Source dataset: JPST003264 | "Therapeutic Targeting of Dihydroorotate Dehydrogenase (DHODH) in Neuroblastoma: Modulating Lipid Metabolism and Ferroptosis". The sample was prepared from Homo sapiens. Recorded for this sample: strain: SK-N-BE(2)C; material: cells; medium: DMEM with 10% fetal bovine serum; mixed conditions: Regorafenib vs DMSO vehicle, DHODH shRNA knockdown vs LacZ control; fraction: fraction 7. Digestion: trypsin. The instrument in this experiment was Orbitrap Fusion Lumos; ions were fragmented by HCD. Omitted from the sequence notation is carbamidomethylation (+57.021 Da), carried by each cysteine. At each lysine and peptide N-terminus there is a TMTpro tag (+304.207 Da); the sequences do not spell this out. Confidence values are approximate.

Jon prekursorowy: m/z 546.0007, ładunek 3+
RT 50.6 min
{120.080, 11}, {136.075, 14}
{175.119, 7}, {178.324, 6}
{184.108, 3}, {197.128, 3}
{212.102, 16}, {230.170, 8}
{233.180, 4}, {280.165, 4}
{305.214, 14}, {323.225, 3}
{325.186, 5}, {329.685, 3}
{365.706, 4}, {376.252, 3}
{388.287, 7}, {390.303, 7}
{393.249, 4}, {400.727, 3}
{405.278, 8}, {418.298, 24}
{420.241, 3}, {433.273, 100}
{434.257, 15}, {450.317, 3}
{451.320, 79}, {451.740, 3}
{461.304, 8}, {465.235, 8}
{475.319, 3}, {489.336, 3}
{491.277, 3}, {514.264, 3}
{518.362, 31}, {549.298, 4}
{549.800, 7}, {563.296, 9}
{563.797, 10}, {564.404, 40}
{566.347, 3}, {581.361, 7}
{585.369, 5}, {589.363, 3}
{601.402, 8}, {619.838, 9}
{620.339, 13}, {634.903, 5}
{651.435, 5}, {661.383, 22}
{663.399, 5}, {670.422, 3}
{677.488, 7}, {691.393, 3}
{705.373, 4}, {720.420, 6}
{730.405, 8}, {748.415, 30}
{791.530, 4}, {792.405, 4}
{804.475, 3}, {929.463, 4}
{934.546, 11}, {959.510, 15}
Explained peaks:
y1+ +K: 451.320
y2+ +L: 564.404
y3+ +L: 677.488
y4+ +N: 791.530
b1+ +E: 434.257
b3+ +IN: 661.383
b4+ +S: 748.415
b6+ +PN: 959.510
b4-H2O+: 730.405
a4+: 720.420
internal-PNL: 325.186
intact tag: 305.214
Possible identities:
  EINSPNLLK: near certain, 99%
Mass error: -3.0 ppm; Intensity explained: 36%; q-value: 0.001; Precursor neutral mass: 1634.980 Da; Order taken from the database: I2-N3